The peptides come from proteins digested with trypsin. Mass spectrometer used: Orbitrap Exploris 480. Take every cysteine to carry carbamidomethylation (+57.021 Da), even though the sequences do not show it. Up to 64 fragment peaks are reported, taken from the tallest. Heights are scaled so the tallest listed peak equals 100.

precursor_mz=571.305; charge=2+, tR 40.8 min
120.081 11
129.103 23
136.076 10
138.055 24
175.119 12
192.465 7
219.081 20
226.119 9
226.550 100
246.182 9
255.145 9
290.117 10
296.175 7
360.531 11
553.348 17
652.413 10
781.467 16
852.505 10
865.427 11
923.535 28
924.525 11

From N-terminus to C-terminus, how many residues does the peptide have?
Residue count: 11.

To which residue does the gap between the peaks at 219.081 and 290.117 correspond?
The residue matching the gap of 71.036 is alanine (A), residue mass 71.037.

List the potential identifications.
AM(ox)AAEVPALPR (confidence 0.99)

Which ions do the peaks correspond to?
y1 +R = 175.119; y5 = 553.348; y6 +V = 652.413; y7 +E = 781.467; y8 +A = 852.505; y9 +A = 923.535; b2 +AM(ox) = 219.081; b3 +A = 290.117; y2-NH3 = 255.145; b3-CH4SO = 226.119

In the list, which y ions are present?
y1, y5, y6, y7, y8 and y9.

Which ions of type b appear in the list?
b2 and b3.